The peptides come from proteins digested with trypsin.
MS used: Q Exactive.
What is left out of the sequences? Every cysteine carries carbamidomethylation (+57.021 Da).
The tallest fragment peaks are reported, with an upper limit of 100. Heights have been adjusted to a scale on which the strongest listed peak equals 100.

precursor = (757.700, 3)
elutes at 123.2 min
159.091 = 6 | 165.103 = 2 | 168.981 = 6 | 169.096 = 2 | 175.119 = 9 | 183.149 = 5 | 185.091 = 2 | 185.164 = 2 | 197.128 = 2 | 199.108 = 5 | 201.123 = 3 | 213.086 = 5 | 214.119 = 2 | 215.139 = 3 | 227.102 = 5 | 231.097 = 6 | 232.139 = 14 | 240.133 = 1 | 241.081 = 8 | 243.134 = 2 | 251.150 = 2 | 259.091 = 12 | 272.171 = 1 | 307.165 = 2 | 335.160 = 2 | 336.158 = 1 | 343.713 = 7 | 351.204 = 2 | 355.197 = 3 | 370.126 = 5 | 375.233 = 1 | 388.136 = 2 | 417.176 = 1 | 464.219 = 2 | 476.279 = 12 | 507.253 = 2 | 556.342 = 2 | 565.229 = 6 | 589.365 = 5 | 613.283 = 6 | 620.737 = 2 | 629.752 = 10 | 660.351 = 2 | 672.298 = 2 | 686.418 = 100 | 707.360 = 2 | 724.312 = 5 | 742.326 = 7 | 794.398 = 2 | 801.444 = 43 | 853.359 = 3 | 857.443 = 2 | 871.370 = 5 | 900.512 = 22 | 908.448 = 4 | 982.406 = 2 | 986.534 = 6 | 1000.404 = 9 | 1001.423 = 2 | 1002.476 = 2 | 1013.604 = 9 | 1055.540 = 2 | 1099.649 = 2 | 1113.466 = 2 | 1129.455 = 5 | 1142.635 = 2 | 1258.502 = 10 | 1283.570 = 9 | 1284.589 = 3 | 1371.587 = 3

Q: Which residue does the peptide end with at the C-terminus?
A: Arginine [R].

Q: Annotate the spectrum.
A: 175.119 y1; 375.233 y3; 476.279 y4; 589.365 y5; 686.418 y6; 343.713 y6 2+; 801.444 y7; 900.512 y8; 1013.604 y9; 1142.635 y10; 227.102 b2; 355.197 b3; 613.283 b5; 742.326 b6; 871.370 b7; 1000.404 b8; 1129.455 b9; 565.229 b9 2+; 1258.502 b10; 629.752 b10 2+; 1371.587 b11; 169.096 b3-H2O 2+; 724.312 b6-H2O; 853.359 b7-H2O; 982.406 b8-H2O; 620.737 b10-H2O 2+; 199.108 a2; 185.091 internal DP-CO; 197.128 internal LT-H2O; 201.123 internal TV; 213.086 internal DP; 215.139 internal LT; 231.097 internal EE-CO; 241.081 internal EE-H2O; 243.134 internal EL; 259.091 internal EE; 370.126 internal EEE-H2O; 388.136 internal EEE

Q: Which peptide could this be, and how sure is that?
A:
1. PEKEEEEEEELVDPLTTVR: 0.99

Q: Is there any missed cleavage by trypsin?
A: Missed cleavage count: 1; located after K3.

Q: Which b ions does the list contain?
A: b2, b3, b5, b6, b7, b8, b9, b10 and b11.